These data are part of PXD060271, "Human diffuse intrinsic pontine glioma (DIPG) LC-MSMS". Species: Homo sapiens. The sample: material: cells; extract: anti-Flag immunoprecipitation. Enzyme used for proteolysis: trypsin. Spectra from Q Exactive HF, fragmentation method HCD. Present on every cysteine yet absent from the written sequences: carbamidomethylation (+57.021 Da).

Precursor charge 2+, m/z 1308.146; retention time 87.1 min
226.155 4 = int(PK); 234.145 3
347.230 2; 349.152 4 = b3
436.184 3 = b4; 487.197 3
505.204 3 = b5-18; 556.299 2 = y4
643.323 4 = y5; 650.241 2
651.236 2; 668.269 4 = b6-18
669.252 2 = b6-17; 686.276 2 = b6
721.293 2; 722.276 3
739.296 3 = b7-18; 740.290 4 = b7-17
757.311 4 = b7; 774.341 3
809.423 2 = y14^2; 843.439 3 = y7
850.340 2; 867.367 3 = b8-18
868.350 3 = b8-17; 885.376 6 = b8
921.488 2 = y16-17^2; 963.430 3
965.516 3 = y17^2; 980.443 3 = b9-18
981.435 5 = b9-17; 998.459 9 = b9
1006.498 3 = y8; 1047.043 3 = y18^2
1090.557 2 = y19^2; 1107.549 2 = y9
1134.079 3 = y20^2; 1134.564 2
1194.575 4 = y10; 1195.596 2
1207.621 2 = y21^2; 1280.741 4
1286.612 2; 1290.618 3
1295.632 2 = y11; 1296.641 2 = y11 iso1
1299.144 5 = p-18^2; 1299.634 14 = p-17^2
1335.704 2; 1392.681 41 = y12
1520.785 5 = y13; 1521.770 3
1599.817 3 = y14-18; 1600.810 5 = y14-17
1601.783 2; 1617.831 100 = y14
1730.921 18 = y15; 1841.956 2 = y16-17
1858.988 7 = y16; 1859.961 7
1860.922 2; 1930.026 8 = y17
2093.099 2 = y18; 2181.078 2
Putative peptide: NSFSSYAQLPKPTSTYSLSSFFR (confident, 99%)
PTMs: none
Calculated mass: 2614.2704 Da
Share of listed intensity explained: 85%
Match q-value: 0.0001
Organism: Homo sapiens